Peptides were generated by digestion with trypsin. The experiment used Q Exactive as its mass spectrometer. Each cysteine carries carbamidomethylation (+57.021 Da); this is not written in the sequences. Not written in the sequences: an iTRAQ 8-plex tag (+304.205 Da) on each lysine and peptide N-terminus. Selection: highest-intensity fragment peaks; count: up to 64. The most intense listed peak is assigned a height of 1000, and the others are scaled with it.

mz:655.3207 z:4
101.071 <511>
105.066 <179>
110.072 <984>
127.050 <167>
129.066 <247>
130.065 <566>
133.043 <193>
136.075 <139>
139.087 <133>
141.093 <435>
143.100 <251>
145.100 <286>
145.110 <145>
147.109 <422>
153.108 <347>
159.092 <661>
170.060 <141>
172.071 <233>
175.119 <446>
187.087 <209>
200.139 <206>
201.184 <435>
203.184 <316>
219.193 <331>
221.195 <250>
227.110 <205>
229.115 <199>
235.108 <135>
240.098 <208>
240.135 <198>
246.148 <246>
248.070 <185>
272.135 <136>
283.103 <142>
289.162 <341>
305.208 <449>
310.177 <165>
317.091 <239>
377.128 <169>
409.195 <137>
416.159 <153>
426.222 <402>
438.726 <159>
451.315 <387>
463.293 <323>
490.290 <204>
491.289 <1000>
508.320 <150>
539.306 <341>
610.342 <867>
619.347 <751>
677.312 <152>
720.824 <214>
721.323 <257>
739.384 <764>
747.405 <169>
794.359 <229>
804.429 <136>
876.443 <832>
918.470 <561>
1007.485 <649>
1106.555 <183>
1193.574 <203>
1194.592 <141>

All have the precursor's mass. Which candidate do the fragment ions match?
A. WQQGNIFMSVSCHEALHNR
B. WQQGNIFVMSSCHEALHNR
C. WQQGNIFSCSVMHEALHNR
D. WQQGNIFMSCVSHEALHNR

The answer is C. b and y ion matches: 15 for A, 15 for B, 19 for C and 15 for D.

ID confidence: secure
Ion assignments:
- 101.071: imm. Q
- 110.072: imm. H
- 133.043: imm. C(cam)
- 159.092: imm. W
- 172.071: int GN
- 175.119: y1
- 235.108: int FS
- 248.070: int SC
- 272.135: y2-17
- 289.162: y2
- 409.195: y3-17
- 426.222: y3
- 438.726: y7^2
- 463.293: a1
- 491.289: b1
- 539.306: y4
- 610.342: y5
- 619.347: b2
- 677.312: y11^2
- 720.824: y12^2
- 721.323: y12^2 isotope
- 739.384: y6
- 747.405: b3
- 794.359: y13^2
- 804.429: b4
- 876.443: y7
- 918.470: b5
- 1007.485: y8
- 1106.555: y9
- 1193.574: y10